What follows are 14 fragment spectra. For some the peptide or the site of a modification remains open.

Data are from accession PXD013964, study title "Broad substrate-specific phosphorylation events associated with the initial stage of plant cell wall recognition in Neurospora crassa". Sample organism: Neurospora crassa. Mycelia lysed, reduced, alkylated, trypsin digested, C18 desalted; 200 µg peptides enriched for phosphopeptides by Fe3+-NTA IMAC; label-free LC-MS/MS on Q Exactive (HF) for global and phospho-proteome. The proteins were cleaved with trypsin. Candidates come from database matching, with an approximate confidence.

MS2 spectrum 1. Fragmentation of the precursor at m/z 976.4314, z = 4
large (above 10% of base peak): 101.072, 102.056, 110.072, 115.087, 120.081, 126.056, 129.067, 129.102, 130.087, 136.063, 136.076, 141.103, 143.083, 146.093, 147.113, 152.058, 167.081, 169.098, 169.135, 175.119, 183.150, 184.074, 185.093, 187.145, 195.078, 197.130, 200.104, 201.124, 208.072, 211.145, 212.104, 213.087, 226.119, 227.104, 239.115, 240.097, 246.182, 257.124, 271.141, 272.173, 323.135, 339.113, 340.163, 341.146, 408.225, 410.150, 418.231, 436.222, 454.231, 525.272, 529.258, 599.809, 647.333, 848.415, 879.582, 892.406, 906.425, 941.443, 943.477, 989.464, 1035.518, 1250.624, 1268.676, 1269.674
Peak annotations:
147.113 → y1 +K
246.182 → y2 +V
418.231 → y4 +GD
848.415 → y8
892.406 → y17^2
989.464 → y19^2 +PP
257.124 → b2 +QQ
129.102 → y1-H2O
130.087 → y1-NH3
239.115 → b2-H2O
240.097 → b2-NH3
340.163 → b3-H2O
341.146 → b3-NH3
454.231 → b4-NH3
525.272 → b5-NH3
101.072 → a1
115.087 → int. AA-CO
141.103 → int. PA-CO
143.083 → int. AA
169.098 → int. PA
185.093 → int. PD-CO
213.087 → int. PD
102.056 → imm E
110.072 → imm H
120.081 → imm F
136.076 → imm Y
Suggested sequence: QQTIAAAEYQRPHS[+79.9663]PS[+79.9663]PPPPDTETTGHPAFDGDVK [50%]

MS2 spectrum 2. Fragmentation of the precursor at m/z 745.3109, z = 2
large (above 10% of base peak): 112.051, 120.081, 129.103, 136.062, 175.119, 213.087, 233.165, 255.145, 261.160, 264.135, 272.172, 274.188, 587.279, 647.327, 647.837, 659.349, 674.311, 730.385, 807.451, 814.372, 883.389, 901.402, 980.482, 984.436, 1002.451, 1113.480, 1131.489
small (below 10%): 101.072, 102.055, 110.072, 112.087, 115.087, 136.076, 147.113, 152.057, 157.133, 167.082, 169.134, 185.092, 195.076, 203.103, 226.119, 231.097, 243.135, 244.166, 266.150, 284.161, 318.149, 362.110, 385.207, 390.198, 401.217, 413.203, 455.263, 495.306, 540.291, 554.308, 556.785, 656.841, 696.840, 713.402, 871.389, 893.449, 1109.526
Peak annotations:
175.119 → y1 +R
272.172 → y2 +P
401.217 → y3 +E
587.279 → y5 +GE
674.311 → y6 +S
261.160 → b2 +FL
255.145 → y2-NH3
814.372 → y8-H3PO4
901.402 → y9-H3PO4
1002.451 → y10-H3PO4
1131.489 → y11-H3PO4
233.165 → a2
203.103 → int. ET-CO
213.087 → int. ET-H2O
231.097 → int. ET
243.135 → int. LE
102.055 → imm E
112.087 → imm R-NH3
120.081 → imm F
Suggested sequence: FLETSS[+79.9663]ASGEEPR [90%]; or FLETS[+79.9663]SASGEEPR [5%]

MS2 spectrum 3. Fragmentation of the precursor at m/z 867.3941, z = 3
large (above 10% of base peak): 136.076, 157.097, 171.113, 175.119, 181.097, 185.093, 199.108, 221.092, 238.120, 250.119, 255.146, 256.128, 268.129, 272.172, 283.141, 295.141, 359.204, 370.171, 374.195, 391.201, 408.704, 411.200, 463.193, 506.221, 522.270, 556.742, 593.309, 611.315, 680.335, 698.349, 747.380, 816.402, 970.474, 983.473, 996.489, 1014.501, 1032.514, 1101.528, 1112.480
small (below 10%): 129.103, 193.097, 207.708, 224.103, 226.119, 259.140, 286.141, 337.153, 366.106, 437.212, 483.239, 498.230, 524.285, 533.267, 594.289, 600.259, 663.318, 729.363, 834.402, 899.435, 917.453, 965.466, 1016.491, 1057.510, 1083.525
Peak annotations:
175.119 → y1 +R
272.172 → y2 +P
359.204 → y3 +S
522.270 → y4 +Y
747.380 → y6 +PQ
374.195 → y6^2
1112.480 → y9 +PTS[+79.9663]
556.742 → y9^2
600.259 → y10^2 +S
185.093 → b2 +SP
370.171 → b4 +GQ
498.230 → b5 +Q
611.315 → b6 +L
698.349 → b7 +S
983.473 → b10 +PTS
255.146 → y2-NH3
729.363 → y6-H2O
816.402 → y7-H3PO4
408.704 → y7-H3PO4^2
917.453 → y8-H3PO4
1014.501 → y9-H3PO4
1101.528 → y10-H3PO4
224.103 → b3-H2O
593.309 → b6-H2O
594.289 → b6-NH3
680.335 → b7-H2O
965.466 → b10-H2O
157.097 → a2
171.113 → int. PT-CO
181.097 → int. PT-H2O
193.097 → int. GY-CO
199.108 → int. PT
221.092 → int. GY
226.119 → int. PQ
238.120 → int. PTG-H2O
256.128 → int. PTG
268.129 → int. SPT-H2O
283.141 → int. PGQ
286.141 → int. SPT
366.106 → int. PTS[+79.9663]
411.200 → int. PGQQ
524.285 → int. PGQQL
136.076 → imm Y
Suggested sequence: SPGQQLSPTSPTGYSPTS[+79.9663]PQYSPR [98%]

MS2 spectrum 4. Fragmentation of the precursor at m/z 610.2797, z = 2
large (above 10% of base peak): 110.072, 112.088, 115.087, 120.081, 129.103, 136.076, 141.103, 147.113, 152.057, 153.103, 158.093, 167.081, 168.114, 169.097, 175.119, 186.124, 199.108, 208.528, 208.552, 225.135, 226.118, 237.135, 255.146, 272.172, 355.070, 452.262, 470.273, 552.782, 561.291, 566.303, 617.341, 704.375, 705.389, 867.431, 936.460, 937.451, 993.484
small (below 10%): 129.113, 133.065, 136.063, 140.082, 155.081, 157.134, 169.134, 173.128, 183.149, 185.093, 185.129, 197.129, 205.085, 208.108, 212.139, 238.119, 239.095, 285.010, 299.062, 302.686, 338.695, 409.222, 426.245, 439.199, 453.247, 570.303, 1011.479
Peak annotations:
175.119 → y1 +R
272.172 → y2 +P
470.273 → y4 +PT
617.341 → y5 +F
704.375 → y6 +S
867.431 → y7 +Y
186.124 → b2 +KG
158.093 → y1-NH3
452.262 → y4-H2O
453.247 → y4-NH3
936.460 → y8-H3PO4
993.484 → y9-H3PO4
168.114 → b2-H2O
169.097 → b2-NH3
255.146 → b3-H3PO4
561.291 → precursor-H3PO4^2
199.108 → int. PT
112.088 → imm R-NH3
120.081 → imm F
129.113 → imm R
136.076 → imm Y
Suggested sequence: KGS[+79.9663]YSFPTPR [99%]

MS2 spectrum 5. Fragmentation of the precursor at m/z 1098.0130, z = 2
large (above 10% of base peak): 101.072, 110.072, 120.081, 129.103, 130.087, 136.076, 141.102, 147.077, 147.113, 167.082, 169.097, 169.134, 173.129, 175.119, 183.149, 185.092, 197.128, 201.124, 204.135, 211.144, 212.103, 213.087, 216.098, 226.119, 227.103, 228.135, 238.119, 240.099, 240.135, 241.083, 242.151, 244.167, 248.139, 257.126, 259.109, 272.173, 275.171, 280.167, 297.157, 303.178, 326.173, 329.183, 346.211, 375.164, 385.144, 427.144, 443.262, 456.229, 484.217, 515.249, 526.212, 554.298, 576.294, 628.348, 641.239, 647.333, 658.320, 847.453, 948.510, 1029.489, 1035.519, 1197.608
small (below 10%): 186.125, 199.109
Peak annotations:
147.113 → y1 +K
204.135 → y2 +G
275.171 → y3 +A
346.211 → y4 +A
443.262 → y5 +P
129.103 → y1-H2O
130.087 → y1-NH3
186.125 → y2-H2O
329.183 → y4-NH3
554.298 → y6-NH3
259.109 → b2-NH3
101.072 → a1
248.139 → a2
240.135 → int. PAA
297.157 → int. QPA
120.081 → imm F
Suggested sequence: QFGSVSSVNSFS[+79.9663]GFLQPAAGK [30%]; or QFGSVS[+79.9663]SVNSFSGFLQPAAGK [15%]; or QFGSVSSVNS[+79.9663]FSGFLQPAAGK [15%]; or QFGSVSS[+79.9663]VNSFSGFLQPAAGK [10%]

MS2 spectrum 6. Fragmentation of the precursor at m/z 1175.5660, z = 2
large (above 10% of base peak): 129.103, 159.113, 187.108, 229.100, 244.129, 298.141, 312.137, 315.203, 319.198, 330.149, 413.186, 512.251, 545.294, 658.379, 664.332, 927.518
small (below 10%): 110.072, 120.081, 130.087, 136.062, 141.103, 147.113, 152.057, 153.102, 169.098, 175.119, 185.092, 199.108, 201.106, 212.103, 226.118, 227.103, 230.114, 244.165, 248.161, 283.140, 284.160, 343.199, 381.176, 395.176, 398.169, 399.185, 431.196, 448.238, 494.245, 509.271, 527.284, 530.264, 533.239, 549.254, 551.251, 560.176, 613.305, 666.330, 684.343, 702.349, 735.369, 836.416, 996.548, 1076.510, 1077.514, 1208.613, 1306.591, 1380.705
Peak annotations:
147.113 → y1 +K
248.161 → y2 +T
319.198 → y3 +A
448.238 → y4 +E
545.294 → y5 +P
658.379 → y6 +I
927.518 → y9 +PTA
1306.591 → y12 +PDS[+79.9663]
187.108 → b2 +SV
244.129 → b3 +G
343.199 → b4 +V
129.103 → y1-H2O
130.087 → y1-NH3
527.284 → y5-H2O
996.548 → y10-H3PO4
1076.510 → y10-H2O
1208.613 → y12-H3PO4
1380.705 → y14-H3PO4
169.098 → b2-H2O
226.118 → b3-H2O
159.113 → a2
315.203 → a4
199.108 → int. PT
201.106 → int. PM-CO
227.103 → int. PE
229.100 → int. PM
298.141 → int. PEA
312.137 → int. PMT-H2O
330.149 → int. PMT
399.185 → int. PEAT
431.196 → int. PMTT
530.264 → int. PMTTV
Suggested sequence: SVGVPMTTVTAPDS[+79.9663]PTAIPEATK [98%]

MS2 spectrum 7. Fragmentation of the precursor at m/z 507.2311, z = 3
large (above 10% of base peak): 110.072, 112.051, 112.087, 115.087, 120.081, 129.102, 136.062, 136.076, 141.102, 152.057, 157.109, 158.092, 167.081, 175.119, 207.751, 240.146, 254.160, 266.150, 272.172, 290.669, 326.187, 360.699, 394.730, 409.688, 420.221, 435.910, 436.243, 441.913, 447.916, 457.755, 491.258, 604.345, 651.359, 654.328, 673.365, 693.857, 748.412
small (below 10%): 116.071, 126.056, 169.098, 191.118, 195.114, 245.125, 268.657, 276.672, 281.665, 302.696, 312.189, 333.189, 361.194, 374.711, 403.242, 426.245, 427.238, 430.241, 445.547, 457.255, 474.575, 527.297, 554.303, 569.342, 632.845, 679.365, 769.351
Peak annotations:
175.119 → y1 +R
333.189 → y3 +AS
420.221 → y4 +S
491.258 → y5 +A
604.345 → y6 +I
157.109 → b2^2 +RR
158.092 → y1-NH3
245.125 → y2-NH3
673.365 → y7-H3PO4
240.146 → b4-H3PO4^2
290.669 → b5-H3PO4^2
326.187 → b6-H3PO4^2
409.688 → b7-H3PO4^2
474.575 → precursor-H3PO4^3
112.087 → imm R-NH3
Suggested sequence: RRPS[+79.9663]TAS[+79.9663]IASASR [90%]; or RRPST[+79.9663]AS[+79.9663]IASASR [5%]

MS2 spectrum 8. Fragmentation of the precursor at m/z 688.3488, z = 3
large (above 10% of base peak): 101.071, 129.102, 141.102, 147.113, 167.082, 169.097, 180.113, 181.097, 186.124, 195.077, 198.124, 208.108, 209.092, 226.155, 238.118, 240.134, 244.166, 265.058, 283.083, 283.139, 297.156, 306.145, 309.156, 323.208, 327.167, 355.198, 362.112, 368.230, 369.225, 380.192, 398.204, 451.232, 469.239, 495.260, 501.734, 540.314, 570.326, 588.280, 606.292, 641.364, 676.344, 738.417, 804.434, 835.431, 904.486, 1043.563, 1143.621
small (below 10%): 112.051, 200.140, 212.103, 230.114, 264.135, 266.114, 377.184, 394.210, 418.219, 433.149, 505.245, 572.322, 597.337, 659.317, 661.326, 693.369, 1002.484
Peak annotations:
147.113 → y1 +K
244.166 → y2 +P
570.326 → y5 +PTQ
641.364 → y6 +A
738.417 → y7 +P
501.734 → y9^2 +PS[+79.9663]
835.431 → y16^2
394.210 → b4
129.102 → y1-H2O
226.155 → y2-H2O
355.198 → y3-NH3
904.486 → y9-H3PO4
1143.621 → y12-H3PO4
208.108 → b2-H2O
209.092 → b2-NH3
306.145 → b3-NH3
377.184 → b4-NH3
505.245 → b5-NH3
606.292 → b6-NH3
676.344 → b7-H2O
804.434 → b8-H2O
1043.563 → b11-H2O
101.071 → a1
198.124 → a2
141.102 → int. PA-CO
169.097 → int. PA
200.140 → int. AK
212.103 → int. QT-H2O
230.114 → int. QT
240.134 → int. PAA
265.058 → int. PS[+79.9663]
297.156 → int. PAQ
309.156 → int. PTQ-H2O
327.167 → int. PTQ
362.112 → int. PS[+79.9663]P
368.230 → int. AKPA
398.204 → int. PAQT
433.149 → int. APS[+79.9663]P
469.239 → int. PAQTA
495.260 → int. PPAQT
597.337 → int. PAQTAK
Suggested sequence: QPPAQTAKPAAPS[+79.9663]PAPTQPK [90%]

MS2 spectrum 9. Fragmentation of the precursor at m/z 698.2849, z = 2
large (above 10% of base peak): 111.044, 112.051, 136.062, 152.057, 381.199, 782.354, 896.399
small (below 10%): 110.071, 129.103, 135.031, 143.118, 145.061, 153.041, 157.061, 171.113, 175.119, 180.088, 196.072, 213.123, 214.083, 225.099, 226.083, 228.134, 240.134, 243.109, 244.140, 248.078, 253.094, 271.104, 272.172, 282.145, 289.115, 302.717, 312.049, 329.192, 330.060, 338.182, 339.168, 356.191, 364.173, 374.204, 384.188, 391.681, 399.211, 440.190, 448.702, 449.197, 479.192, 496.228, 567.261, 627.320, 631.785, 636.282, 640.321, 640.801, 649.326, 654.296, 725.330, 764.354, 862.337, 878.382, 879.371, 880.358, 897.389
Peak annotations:
175.119 → y1 +R
145.061 → b2 +GS
289.115 → b4 +SG
244.140 → y2-H3PO4
381.199 → y3-H3PO4
496.228 → y4-H3PO4
567.261 → y5-H3PO4
654.296 → y6-H3PO4
725.330 → y7-H3PO4
782.354 → y8-H3PO4
862.337 → y8-H2O
391.681 → y8-H3PO4^2
896.399 → y9-H3PO4
448.702 → y9-H3PO4^2
214.083 → b3-H2O
271.104 → b4-H2O
384.188 → b5-H2O
243.109 → int. NGA
356.191 → int. LNGA
110.071 → imm H
Suggested sequence: GSSGLNGASADHS[+79.9663]R [98%]

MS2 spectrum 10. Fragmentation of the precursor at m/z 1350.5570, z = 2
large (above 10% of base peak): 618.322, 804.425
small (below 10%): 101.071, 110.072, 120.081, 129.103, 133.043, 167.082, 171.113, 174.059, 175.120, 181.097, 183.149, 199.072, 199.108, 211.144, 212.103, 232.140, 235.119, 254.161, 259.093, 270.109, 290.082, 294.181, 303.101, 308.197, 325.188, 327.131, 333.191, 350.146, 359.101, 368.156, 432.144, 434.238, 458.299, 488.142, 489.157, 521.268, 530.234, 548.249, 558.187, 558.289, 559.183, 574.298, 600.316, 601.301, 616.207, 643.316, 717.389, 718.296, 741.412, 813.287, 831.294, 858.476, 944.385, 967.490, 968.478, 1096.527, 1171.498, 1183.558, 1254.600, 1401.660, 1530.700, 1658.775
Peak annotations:
175.120 → y1 +R
232.140 → y2 +G
333.191 → y3 +T
434.238 → y4 +T
521.268 → y5 +S
618.322 → y6 +P
717.389 → y7 +V
804.425 → y8 +S
967.490 → y9 +Y
1096.527 → y10 +E
1183.558 → y11 +S
1254.600 → y12 +A
1401.660 → y13 +F
1530.700 → y14 +E
1658.775 → y15 +Q
290.082 → b2 +C[+57.0215]E
600.316 → y6-H2O
601.301 → y6-NH3
359.101 → b3-H3PO4
488.142 → b4-H3PO4
559.183 → b5-H3PO4
616.207 → b6-H3PO4
831.294 → b8-H3PO4
944.385 → b9-H3PO4
133.043 → a1
101.071 → imm Q
120.081 → imm F
Suggested sequence: C[+57.0215]ES[+79.9663]EAGSQLQEFASEYSVPSTTGR [90%]; or C[+57.0215]ESEAGS[+79.9663]QLQEFASEYSVPSTTGR [10%]

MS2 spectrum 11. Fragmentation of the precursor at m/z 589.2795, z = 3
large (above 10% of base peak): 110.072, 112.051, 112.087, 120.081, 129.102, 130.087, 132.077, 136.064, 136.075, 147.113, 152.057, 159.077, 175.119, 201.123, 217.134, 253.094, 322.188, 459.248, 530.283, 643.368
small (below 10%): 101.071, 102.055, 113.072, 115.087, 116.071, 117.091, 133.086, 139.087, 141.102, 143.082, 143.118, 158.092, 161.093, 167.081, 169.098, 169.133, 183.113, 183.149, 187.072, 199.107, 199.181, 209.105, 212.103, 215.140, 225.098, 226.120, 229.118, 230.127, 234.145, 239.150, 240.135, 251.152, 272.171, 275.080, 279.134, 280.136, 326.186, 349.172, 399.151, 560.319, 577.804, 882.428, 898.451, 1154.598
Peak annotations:
175.119 → y1 +R
322.188 → y2 +F
459.248 → y3 +H
230.127 → y3^2
530.283 → y4 +A
643.368 → y5 +L
1154.598 → y10
577.804 → y10^2
158.092 → y1-NH3
399.151 → int. PADD
101.071 → imm Q
110.072 → imm H
112.087 → imm R-NH3
120.081 → imm F
Suggested sequence: TS[+79.9663]SQKPADDLLAHFR [45%]; or TSS[+79.9663]QKPADDLLAHFR [35%]; or T[+79.9663]SSQKPADDLLAHFR [10%]

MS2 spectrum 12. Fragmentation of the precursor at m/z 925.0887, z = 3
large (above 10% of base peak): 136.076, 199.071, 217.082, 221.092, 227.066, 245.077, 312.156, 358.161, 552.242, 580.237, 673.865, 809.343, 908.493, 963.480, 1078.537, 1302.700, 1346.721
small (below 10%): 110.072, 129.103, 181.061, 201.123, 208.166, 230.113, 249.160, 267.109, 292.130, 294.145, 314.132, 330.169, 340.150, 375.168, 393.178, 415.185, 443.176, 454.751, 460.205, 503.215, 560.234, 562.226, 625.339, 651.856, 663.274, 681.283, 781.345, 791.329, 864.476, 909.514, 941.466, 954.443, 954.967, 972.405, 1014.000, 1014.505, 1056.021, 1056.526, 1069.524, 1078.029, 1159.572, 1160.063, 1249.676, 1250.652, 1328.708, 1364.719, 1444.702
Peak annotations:
1444.702 → y13
245.077 → b2 +ED
358.161 → b3 +I
129.103 → y1-H2O
908.493 → y9-H3PO4
454.751 → y9-H3PO4^2
1249.676 → y12-H3PO4
625.339 → y12-H3PO4^2
1346.721 → y13-H3PO4
673.865 → y13-H3PO4^2
963.480 → y18-H3PO4^2
1014.000 → y19-H3PO4^2
1078.029 → y21-H3PO4^2
1159.572 → y22-H3PO4^2
227.066 → b2-H2O
340.150 → b3-H2O
503.215 → b4-H2O
560.234 → b5-H2O
217.082 → a2
330.169 → a3
221.092 → int. YG
230.113 → int. GAT
267.109 → int. EH
292.130 → int. YGA
314.132 → int. PTD
393.178 → int. YGAT
415.185 → int. TPTD
443.176 → int. PTDE
580.237 → int. PTDEH
110.072 → imm H
136.076 → imm Y
1014.505 → y19-H3PO4^2 isotope
1078.537 → y21-H3PO4^2 isotope
Suggested sequence: EDIYGATPTDEHPPPFPPRPTS[+79.9663]SGK [35%]; or EDIYGATPTDEHPPPFPPRPTSS[+79.9663]GK [30%]; or EDIYGATPTDEHPPPFPPRPT[+79.9663]SSGK [20%]

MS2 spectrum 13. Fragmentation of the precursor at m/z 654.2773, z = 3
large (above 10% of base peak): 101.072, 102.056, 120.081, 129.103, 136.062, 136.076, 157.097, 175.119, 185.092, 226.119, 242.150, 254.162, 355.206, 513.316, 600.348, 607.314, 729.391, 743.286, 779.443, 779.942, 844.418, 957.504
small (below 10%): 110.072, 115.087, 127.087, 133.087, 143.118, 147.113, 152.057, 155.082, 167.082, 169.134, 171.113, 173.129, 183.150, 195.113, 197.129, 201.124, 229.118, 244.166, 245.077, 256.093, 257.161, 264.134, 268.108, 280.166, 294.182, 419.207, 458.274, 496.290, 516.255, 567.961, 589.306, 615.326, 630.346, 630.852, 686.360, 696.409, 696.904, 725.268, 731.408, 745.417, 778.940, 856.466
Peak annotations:
175.119 → y1 +R
513.316 → y4 +PQL
257.161 → y4^2
600.348 → y5 +S
729.391 → y6 +E
844.418 → y7 +D
957.504 → y8 +L
496.290 → y4-NH3
155.082 → b2-H3PO4
743.286 → b8-H3PO4
101.072 → imm Q
102.056 → imm E
136.076 → imm Y
Suggested sequence: T[+79.9663]ASGEEDAYLDESPQLR [45%]; or TAS[+79.9663]GEEDAYLDESPQLR [45%]; or TASGEEDAY[+79.9663]LDESPQLR [10%]

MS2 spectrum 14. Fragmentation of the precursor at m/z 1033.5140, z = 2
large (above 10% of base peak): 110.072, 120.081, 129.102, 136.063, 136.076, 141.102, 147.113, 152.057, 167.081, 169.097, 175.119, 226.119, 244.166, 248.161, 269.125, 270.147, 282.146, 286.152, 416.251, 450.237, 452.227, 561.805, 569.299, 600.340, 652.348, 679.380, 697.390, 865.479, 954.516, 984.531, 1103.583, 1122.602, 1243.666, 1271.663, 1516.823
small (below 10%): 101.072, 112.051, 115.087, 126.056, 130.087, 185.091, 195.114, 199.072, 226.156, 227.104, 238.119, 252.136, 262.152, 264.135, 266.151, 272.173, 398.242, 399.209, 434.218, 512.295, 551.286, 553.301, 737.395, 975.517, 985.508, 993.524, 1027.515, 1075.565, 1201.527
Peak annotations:
147.113 → y1 +K
248.161 → y2 +T
416.251 → y4 +PA
600.340 → y6 +PS
697.390 → y7 +P
865.479 → y9 +PA
1516.823 → y16
286.152 → b2 +ER
129.102 → y1-H2O
130.087 → y1-NH3
398.242 → y4-H2O
679.380 → y7-H2O
269.125 → b2-NH3
452.227 → b4-H3PO4
1271.663 → b13-H3PO4
984.531 → precursor-H3PO4^2
141.102 → int. PA-CO
167.081 → int. PS-H2O
169.097 → int. PA
185.091 → int. PS
195.114 → int. PP
226.119 → int. PAG
252.136 → int. PAT-H2O
264.135 → int. PPS-H2O
266.151 → int. PPA
270.147 → int. PAT
282.146 → int. PPS
450.237 → int. PAPPS
551.286 → int. PPSPAT
Suggested sequence: ERPS[+79.9663]PPAGMVVPAPPSPATK [90%]